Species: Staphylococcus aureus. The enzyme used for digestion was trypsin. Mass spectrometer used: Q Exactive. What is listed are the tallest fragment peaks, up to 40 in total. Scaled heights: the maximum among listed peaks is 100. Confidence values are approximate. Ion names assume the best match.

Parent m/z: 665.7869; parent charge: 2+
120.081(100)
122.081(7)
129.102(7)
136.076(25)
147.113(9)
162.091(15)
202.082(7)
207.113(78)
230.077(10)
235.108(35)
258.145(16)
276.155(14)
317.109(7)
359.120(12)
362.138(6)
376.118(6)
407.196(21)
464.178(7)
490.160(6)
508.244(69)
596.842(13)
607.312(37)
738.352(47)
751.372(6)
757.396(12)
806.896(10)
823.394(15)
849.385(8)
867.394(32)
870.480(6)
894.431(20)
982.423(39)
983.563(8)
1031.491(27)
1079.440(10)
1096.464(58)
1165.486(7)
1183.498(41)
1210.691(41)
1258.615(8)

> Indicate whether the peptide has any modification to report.
No modifications to list.

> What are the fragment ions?
120.081: imm F; 129.102: y(1)-H2O+; 147.113: y(1)+; 202.082: internal SN; 207.113: a(2)+; 230.077: internal ND; 235.108: b(2)+; 258.145: y(2)-H2O+; 276.155: y(2)+; 317.109: internal SND; 359.120: internal NDE; 362.138: internal TME; 376.118: internal DEM; 407.196: y(3)+; 464.178: b(4)+; 490.160: internal NDEM; 508.244: y(4)+; 607.312: y(5)+; 738.352: y(6)+; 849.385: y(7)-H2O+; 867.394: y(7)+; 982.423: y(8)+; 1079.440: y(9)-NH3+; 1096.464: y(9)+; 1165.486: y(10)-H2O+; 1183.498: y(10)+

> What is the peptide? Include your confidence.
FSNDEMVTMEK
Reliability: 99%

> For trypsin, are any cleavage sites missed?
No.

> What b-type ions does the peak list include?
b2 and b4.